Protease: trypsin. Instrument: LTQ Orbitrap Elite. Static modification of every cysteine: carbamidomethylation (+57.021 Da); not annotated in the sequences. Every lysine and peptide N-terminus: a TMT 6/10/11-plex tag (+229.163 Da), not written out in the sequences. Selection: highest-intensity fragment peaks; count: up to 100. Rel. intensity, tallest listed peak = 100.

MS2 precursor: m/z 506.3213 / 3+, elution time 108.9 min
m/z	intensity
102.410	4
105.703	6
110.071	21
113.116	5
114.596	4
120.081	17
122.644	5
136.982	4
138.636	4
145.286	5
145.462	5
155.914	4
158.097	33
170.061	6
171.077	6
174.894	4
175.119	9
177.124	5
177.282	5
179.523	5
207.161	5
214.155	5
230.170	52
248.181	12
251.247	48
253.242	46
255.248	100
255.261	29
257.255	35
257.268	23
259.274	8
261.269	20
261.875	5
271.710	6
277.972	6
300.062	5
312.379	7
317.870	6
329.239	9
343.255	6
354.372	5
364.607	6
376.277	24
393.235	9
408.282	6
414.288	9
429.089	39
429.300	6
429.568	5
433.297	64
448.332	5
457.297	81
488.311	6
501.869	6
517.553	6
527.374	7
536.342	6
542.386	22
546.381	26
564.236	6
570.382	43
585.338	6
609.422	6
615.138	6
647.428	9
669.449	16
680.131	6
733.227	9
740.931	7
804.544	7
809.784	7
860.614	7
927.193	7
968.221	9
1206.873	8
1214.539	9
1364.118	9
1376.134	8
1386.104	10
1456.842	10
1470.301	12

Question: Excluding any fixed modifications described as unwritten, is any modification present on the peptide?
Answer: No modifications to list.

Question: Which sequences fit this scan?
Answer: VQIVNSTLGK
P(correct): 99%

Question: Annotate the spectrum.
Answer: whole tag (230.170), b1 (329.239), y1 (376.277), a2 (429.300), y2 (433.297), b2 (457.297), a3 (542.386), y3 (546.381), b3 (570.382), y4 (647.428), b4 (669.449)

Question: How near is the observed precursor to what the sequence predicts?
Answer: m/z calculated: 506.3203. Resulting error: +2.0 ppm.

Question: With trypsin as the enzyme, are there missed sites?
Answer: No site was missed.

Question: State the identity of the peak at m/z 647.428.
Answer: Peak m/z 647.428 -> y4: the last 4 residues (TLGK), charge 1+.